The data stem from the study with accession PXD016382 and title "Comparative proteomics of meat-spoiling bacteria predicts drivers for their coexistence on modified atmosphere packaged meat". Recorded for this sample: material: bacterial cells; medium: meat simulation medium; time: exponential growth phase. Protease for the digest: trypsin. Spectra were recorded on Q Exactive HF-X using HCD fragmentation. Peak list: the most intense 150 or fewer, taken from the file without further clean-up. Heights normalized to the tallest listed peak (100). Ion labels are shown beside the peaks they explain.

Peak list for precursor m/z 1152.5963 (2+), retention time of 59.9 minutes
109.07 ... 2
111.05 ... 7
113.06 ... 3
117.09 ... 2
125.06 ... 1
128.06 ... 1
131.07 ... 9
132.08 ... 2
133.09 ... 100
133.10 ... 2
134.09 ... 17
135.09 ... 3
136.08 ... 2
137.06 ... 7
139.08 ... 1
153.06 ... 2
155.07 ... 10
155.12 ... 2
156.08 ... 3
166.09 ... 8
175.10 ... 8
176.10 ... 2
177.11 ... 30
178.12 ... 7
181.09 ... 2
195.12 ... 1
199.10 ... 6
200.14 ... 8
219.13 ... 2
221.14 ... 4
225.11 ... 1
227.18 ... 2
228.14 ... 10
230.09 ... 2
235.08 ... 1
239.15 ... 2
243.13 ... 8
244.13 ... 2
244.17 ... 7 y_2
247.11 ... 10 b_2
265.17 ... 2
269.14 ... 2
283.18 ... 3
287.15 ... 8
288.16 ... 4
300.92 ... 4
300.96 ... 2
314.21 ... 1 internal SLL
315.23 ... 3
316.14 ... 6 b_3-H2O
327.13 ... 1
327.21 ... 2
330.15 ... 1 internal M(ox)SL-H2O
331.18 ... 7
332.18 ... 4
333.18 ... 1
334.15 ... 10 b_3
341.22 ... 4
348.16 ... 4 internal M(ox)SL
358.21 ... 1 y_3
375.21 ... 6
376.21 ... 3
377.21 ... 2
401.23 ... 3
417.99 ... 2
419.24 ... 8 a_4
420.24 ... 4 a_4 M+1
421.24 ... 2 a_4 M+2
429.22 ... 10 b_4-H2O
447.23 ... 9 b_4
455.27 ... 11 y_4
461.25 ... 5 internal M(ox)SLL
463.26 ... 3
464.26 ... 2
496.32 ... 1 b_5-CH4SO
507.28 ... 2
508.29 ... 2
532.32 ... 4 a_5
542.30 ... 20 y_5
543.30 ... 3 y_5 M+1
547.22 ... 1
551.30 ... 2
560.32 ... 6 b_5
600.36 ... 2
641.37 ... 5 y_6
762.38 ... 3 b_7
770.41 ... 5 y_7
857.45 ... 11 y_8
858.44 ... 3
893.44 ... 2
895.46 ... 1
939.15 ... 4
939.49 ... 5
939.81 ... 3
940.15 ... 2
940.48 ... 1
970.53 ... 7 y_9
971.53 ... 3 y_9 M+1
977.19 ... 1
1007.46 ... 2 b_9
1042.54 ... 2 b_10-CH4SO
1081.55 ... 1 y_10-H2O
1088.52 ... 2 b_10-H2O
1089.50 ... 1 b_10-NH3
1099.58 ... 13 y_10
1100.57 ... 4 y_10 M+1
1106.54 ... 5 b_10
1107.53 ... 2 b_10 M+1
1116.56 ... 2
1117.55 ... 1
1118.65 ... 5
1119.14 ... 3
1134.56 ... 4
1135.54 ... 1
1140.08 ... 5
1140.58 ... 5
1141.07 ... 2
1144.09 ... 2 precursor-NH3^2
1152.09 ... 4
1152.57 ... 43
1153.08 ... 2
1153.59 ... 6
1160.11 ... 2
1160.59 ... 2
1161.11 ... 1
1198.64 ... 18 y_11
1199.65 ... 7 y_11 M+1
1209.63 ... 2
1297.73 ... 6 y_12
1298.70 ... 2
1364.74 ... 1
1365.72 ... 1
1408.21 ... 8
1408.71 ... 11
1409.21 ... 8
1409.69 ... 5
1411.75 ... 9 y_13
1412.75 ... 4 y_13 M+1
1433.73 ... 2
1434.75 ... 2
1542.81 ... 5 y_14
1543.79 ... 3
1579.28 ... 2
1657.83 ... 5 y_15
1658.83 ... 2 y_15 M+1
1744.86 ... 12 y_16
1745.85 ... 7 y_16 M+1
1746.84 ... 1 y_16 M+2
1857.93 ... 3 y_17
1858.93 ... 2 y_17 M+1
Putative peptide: VM(ox)SLLSDMNVVELSEVSPNPK
Est. probability: 0.99
Theoretical neutral mass: 2303.1389 Da | Mass error: +17.0 ppm | Explained intensity: 35% | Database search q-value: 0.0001 | Observed mass: 2303.178 Da